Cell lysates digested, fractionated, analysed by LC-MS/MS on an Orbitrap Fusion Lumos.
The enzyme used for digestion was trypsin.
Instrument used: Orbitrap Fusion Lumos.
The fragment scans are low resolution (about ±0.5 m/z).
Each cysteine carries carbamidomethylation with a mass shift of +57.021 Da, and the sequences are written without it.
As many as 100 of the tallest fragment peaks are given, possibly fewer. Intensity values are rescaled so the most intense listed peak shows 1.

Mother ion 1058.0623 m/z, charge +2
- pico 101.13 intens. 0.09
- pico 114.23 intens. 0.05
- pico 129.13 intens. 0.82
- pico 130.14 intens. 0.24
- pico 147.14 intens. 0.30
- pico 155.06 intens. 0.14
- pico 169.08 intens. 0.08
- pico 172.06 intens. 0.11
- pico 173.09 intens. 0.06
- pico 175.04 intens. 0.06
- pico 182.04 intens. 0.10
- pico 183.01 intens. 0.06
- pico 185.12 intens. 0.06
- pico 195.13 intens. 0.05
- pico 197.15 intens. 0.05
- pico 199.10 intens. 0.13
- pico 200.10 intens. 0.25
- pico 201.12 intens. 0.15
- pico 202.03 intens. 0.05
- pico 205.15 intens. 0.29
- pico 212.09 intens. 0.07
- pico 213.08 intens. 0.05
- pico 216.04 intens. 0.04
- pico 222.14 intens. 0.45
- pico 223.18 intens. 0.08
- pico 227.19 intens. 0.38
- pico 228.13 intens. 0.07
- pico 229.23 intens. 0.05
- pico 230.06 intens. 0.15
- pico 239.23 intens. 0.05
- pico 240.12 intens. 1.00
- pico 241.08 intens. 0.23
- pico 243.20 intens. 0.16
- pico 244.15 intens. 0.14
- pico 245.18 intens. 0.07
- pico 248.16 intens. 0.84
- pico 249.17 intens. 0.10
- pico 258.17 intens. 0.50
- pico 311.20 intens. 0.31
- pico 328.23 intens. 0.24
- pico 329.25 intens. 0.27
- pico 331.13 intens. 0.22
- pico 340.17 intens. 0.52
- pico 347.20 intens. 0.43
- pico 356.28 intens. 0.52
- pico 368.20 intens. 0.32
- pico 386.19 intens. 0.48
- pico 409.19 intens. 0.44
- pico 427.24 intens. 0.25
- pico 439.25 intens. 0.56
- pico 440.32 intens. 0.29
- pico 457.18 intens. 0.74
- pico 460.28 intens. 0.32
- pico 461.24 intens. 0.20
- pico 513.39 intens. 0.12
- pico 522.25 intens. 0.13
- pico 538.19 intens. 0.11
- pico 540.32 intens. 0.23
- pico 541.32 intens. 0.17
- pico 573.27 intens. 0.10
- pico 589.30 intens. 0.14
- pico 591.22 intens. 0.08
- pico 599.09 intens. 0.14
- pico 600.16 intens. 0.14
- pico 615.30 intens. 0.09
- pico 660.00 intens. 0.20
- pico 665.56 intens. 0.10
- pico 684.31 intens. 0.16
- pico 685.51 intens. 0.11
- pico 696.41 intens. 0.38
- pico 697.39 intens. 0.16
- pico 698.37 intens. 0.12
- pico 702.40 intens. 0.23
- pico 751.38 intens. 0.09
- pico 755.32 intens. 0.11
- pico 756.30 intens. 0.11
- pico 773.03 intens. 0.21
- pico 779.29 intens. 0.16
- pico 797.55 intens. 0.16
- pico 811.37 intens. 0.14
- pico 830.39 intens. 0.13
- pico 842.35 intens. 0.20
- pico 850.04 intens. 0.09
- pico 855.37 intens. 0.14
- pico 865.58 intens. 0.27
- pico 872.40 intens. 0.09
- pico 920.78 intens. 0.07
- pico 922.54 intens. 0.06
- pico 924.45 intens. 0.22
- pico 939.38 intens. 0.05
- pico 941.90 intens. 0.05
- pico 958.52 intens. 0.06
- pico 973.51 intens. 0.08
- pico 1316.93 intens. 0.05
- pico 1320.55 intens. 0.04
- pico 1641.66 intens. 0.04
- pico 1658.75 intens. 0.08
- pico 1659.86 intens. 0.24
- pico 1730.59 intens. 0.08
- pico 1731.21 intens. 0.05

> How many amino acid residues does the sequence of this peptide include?
Residues: 19.

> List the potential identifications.
EKQAPELSLSSQDLELVTK (prob. 0.99)

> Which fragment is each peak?
ion	m/z
b2-H2O	240.12
y2	248.16
y1-H2O	129.13
b4	457.18
b4-H2O	439.25
b2	258.17
b3	386.19
y3	347.20
y4	460.28
b3-H2O	368.20
y1	147.14
y3-H2O	329.25
y16^2 or b8-H2O	865.58
y6	702.40
b7-NH3	779.29
a2 or y2-H2O	230.06
a8	855.37
y5	589.30
y15^2	830.39
y15	1658.75

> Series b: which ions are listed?
b2, b3 and b4.

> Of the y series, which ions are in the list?
y1, y2, y3, y4, y5, y6 and y15.